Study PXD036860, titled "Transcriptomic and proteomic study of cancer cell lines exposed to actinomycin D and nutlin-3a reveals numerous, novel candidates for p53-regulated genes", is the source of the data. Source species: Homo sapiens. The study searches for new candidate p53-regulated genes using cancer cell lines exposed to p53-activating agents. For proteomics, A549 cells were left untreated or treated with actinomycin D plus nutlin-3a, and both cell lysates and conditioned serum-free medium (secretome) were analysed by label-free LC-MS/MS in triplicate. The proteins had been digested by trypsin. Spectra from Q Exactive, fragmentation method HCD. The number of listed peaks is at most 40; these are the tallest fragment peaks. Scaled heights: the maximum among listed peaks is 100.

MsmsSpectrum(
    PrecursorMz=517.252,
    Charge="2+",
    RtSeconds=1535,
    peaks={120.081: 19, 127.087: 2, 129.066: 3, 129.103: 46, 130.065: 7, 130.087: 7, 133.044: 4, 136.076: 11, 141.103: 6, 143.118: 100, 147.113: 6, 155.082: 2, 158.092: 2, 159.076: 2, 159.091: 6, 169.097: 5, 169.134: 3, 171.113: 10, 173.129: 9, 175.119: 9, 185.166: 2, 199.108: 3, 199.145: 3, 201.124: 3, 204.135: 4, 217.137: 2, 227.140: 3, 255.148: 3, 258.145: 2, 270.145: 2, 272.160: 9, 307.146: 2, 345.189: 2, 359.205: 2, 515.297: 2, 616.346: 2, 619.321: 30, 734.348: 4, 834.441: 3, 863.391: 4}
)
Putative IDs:
  (cam)-IEDPYSPR (probable, 90%)
Modified residues: carbamidomethylation on the N-terminus; Molecular formula: C45H68N12O16; Calculated monoisotopic mass: 1032.4876 Da; Intensity explained: 53%; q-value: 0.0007; Measured neutral mass: 1032.489 Da; Order taken from the database: P4-Y5, S6-P7
Assignments:
immonium Y	136.076
a1+	143.118
y1-NH3+	158.092
b1+	171.113
y1+	175.119
y2-NH3+	255.148
a2+	272.160
y3+	359.205
y5+	619.321
y6+	734.348
y7+	863.391